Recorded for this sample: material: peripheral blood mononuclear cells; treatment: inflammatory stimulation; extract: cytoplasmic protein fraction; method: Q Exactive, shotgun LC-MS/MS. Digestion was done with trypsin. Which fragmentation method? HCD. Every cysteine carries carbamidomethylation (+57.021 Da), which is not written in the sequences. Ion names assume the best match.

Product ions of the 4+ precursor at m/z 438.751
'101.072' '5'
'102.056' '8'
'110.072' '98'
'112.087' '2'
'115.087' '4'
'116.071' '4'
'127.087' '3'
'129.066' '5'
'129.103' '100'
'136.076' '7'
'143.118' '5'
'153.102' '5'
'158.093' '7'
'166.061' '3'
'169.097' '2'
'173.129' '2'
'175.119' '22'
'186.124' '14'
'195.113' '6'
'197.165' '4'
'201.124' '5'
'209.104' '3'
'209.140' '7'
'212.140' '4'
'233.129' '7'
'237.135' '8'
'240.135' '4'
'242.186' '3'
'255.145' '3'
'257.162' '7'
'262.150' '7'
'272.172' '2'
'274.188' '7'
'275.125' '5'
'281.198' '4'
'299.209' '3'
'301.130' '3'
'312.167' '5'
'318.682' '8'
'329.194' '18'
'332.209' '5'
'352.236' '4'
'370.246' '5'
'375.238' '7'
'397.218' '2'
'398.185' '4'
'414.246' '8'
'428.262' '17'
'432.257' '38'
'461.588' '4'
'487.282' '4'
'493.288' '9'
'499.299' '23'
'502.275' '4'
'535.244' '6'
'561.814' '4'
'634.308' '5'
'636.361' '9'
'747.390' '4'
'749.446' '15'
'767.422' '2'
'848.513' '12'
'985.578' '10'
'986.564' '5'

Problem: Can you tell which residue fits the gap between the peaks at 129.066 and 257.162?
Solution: Taking the difference yields 128.096, in agreement with lysine (K), residue mass 128.095.

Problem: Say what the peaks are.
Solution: 175.119: y1 +R, 272.172: y2 +P, 329.194: y3 +G, 428.262: y4 +V, 499.299: y5 +A, 636.361: y6 +H, 318.682: y6^2, 749.446: y7 +I, 848.513: y8 +V, 985.578: y9 +H, 493.288: y9^2, 561.814: y10^2 +H, 461.588: y12^3 +PY, 129.066: b2 +AG, 257.162: b3 +K, 370.246: b4 +L, 767.422: b7 +PYH, 502.275: b9^2 +HV, 158.093: y1-17, 255.145: y2-17, 312.167: y3-17, 240.135: b3-17, 352.236: b4-18, 101.072: a2, 186.124: int(GK), 209.104: int(HA), 209.140: int(HV-28), 237.135: int(HV), 242.186: int(KL), 275.125: int(HH), 299.209: int(GKL), 301.130: int(YH), 398.185: int(PYH), 487.282: int(HHVI), 535.244: int(PYHH), 634.308: int(PYHHV), 110.072: imm(H), 112.087: imm(R-17), 136.076: imm(Y)

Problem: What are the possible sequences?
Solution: AGKLPYHHVIHAVGPR
Confidence in the match: 0.99

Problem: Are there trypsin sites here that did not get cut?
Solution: 1 found, after K3.

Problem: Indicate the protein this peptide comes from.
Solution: Protein mono-ADP-ribosyltransferase PARP14 (PARP14, Q460N5), residues 869 to 884.

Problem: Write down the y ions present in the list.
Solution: y1, y2, y3, y4, y5, y6, y7, y8, y9, y10 and y12.